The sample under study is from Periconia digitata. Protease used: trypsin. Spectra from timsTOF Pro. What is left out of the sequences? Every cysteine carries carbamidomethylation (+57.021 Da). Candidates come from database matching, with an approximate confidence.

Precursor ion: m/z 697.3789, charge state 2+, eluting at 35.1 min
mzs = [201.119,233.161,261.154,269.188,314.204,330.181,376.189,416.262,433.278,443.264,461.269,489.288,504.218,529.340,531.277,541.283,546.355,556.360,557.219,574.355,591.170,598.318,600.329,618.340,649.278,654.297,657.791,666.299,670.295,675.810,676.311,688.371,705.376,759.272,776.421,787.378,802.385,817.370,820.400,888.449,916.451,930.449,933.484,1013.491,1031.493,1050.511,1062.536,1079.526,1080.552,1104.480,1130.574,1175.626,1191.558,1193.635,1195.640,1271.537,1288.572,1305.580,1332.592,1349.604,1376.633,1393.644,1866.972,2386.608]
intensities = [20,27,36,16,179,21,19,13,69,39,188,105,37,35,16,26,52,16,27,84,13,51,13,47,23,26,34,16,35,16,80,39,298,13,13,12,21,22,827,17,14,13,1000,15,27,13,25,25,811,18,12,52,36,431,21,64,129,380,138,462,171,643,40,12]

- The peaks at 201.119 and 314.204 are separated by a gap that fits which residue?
  Peak-to-peak difference 113.085; matches leucine or isoleucine (L/I), residue mass 113.084.

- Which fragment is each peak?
  201.119: b2 | 314.204: b3 | 433.278: a4 | 443.264: b4-H2O | 461.269: b4 | 574.355: b5 | 600.329: y6-H2O | 618.340: y6 | 688.371: precursor-H2O++ | 705.376: y7 | 776.421: b7 | 802.385: y8-H2O | 820.400: y8 | 916.451: y9-NH3 | 933.484: y9 | 1031.493: b10-H2O | 1062.536: y10-H2O | 1080.552: y10 | 1130.574: b11-H2O | 1175.626: y11-H2O | 1193.635: y11

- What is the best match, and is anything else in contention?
  SLLFLDSEGSVVK
Posterior probability: 99%

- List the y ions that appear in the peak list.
  y6, y7, y8, y9, y10 and y11.

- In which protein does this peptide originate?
  PCI domain-containing protein (PDIGIT_LOCUS8033, A0A9W4UEI1), residues 300 to 312.